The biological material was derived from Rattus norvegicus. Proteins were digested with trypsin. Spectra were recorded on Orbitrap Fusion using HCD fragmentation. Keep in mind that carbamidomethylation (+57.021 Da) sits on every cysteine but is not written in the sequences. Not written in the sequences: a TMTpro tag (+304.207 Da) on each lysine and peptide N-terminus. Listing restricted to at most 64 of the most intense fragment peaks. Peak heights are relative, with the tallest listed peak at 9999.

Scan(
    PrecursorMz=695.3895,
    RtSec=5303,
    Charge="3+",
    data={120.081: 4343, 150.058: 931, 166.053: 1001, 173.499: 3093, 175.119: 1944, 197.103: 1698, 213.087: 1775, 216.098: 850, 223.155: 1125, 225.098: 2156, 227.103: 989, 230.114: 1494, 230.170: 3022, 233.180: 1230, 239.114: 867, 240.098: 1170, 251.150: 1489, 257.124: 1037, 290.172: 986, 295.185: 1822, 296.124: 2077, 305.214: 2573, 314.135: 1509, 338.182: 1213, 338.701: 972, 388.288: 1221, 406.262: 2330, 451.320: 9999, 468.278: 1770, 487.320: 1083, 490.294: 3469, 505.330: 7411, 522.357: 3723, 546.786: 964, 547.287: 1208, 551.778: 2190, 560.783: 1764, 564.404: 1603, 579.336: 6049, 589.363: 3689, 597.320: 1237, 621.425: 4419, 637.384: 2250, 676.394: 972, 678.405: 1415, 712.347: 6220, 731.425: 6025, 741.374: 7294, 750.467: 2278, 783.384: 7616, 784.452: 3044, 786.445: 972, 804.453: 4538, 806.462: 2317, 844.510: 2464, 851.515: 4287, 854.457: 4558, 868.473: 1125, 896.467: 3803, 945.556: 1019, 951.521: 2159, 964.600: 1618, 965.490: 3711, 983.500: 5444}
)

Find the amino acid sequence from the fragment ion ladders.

Converting the precursor at m/z 695.3895 (3+) to neutral mass gives 2083.147 Da.

Series: y; read from: C-terminus; start: water plus a proton (19.018):
y1 451.320: +432.302 = K(+304.21)
y2 564.404: +113.084 = L/I
y3 621.425: +57.021 = G
y4 750.467: +129.042 = E
y5 851.515: +101.048 = T
y6 964.600: +113.085 = L/I
Intact peptide (MH+) less the final y ion: 1119.55 = residues not identified by this step

Stepping through the b ions from the N-terminus, beginning from a proton (1.007):
b1 468.278: +467.271 = Y with the terminal +304.21
b2 597.320: +129.042 = E
b3 712.347: +115.027 = D
b4 783.384: +71.037 = A
b5 896.467: +113.083 = L/I
b6 983.500: +87.033 = S

Given the precursor mass, the b ion at 983.500 and the y ion at 964.600 break bonds that are 137.06 apart: H

Calculated mass 2083.145 Da; matched peptide YEDAISHLTEGLK. Note that the steps do not separate L from I.

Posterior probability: 99%
Peak assignments: 451.320 -> y1, 783.384 -> b4, 712.347 -> b3, 983.500 -> b6, 621.425 -> y3, 851.515 -> y5, 896.467 -> b5, 965.490 -> b6-H2O, 305.214 -> whole tag, 750.467 -> y4, 551.778 -> b7-H2O++, 468.278 -> b1, 560.783 -> b7++, 964.600 -> y6, 564.404 -> y2, 597.320 -> b2, 338.182 -> internal ISH, 868.473 -> a5